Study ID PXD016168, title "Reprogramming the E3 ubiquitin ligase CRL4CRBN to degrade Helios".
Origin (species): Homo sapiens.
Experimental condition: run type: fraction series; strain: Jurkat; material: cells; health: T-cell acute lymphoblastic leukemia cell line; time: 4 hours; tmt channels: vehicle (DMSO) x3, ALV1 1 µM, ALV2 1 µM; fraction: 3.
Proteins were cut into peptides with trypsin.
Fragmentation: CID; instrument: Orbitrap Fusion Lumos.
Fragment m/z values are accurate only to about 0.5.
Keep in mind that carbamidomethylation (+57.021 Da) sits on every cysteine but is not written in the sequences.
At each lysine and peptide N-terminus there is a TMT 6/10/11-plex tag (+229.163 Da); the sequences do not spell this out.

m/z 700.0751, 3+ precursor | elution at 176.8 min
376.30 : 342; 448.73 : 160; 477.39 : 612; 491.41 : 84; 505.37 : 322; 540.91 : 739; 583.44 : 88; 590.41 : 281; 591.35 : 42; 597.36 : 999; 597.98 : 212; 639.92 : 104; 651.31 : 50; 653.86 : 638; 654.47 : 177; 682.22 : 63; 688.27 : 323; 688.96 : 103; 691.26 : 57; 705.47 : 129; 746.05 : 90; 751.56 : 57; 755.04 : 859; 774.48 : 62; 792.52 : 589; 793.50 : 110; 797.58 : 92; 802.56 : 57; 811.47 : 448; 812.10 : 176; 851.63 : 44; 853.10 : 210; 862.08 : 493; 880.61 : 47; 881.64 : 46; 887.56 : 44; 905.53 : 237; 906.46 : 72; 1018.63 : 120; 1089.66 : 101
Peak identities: 597.36 b10(2+), 755.04 b13(2+), 540.91 b9(2+), 653.86 b11(2+), 477.39 y2, 792.52 y5, 862.08 b15(2+), 811.47 b14(2+), 376.30 y1, 505.37 b8(2+), 590.41 y3, 905.53 y6, 853.10 b15-H2O(2+), 448.73 b7(2+), 705.47 y4, 1018.63 y7, 793.50 y5 isotope, 1089.66 y8, 746.05 b13-H2O(2+), 774.48 y5-H2O, 802.56 b14-H2O(2+), 651.31 b5, 887.56 y6-H2O, 591.35 y3 isotope
Candidates, best first:
* GGLGHMNIALLSDLTK, 0.99
Mods: only the fixed ones
Calculated monoisotopic mass: 2097.2022 Da
Error: +0.6 ppm
Bond coverage: 10 of 15
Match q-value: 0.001
Species: Homo sapiens
Cleavage: one end was not made by the enzyme
Residues whose order the peaks leave open: G1-H5, M6-N7